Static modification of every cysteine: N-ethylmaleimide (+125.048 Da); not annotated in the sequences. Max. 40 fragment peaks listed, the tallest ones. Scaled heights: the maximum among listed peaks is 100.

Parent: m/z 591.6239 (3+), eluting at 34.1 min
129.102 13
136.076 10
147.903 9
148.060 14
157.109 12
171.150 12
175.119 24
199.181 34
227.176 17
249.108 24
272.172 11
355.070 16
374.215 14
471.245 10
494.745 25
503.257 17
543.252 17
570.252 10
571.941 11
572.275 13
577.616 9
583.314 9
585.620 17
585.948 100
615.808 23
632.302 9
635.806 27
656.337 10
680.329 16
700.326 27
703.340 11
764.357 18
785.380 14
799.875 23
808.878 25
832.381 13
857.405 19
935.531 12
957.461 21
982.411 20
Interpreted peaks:
ion	m/z
y(1) +R	175.12
y(3) +QA	374.22
y(4) +E	503.26
y(5) +E	632.30
y(6) +A	703.34
y(7) +E	832.38
y(8)^2+ +R	494.75
y(10)^2+ +LE	615.81
y(11)^2+ +E	680.33
y(13)^2+ +QE	808.88
b(4)	543.25
b(5) +L	656.34
b(6) +E	785.38
b(7)^2+ +R	471.25
b(10)^2+ +EAE	635.81
b(11)^2+ +E	700.33
b(12)^2+ +Q	764.36
b(13)^2+ +A	799.88
y(1)-18	157.11
p-18^3+	585.62
p-17^3+	585.95
Peptide candidates:
* RQEELEREAEEQAR (confident, 99%)
Theoretical neutral mass: 1771.8449 Da
Mass error: +2.8 ppm
Matched intensity: 61%
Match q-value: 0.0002
Protein match: GH07340p (Dmel\CG7556, Q9VWL4)
Taxon: Drosophila melanogaster
Observed mass: 1771.850 Da
Order not shown by the fragments: Q2-E3

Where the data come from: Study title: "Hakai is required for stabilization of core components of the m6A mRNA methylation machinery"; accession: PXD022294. organism=Drosophila melanogaster. Sample details: strain: S2R+; material: cells; silac mix: Hakai knockdown (heavy) vs lacZ control knockdown (light), forward. The enzyme used for digestion was trypsin. Instrument used: Q Exactive Plus. Fragmentation used: HCD.